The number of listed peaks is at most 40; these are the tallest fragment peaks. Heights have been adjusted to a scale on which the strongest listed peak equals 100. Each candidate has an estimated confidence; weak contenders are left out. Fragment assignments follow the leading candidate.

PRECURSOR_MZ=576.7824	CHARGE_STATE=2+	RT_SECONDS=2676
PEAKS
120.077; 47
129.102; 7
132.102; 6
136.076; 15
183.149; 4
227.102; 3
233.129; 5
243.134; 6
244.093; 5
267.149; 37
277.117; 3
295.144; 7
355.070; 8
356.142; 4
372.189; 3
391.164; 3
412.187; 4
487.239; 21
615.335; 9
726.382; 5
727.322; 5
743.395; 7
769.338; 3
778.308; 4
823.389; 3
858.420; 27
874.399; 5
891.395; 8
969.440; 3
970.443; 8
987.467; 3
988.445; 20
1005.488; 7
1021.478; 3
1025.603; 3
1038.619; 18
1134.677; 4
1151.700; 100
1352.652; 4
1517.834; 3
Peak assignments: {"132.102": "y1", "487.239": "y4", "615.335": "y5", "743.395": "y6", "858.420": "y7", "1005.488": "y8", "295.144": "b2", "243.134": "y2-H2O", "267.149": "a2", "356.142": "PEE internal", "372.189": "DQK internal", "391.164": "FDQ internal"}
Proposed peptide: FFDQKPEEL
Conf.: secure, 99%
Not ruled out: -
PTMs: none
Calculated mass: 1151.5499 Da
Precursor error: +0.3 ppm
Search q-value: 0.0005
Source protein: Breast cancer type 2 susceptibility protein (BRCA2, P51587)
Protein's organism: Homo sapiens

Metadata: The sample was prepared from Homo sapiens. Experimental condition: strain: C1R.B*07:02; material: B-lymphoblastoid cells; genotype: transfected with HLA-B*07:02; treatment: uninfected; extract: HLA class I peptides immunopurified with W6/32 antibody; fraction: pool 7. Note that the peptides were measured with no protease digestion. The mass spectrometer was Q Exactive.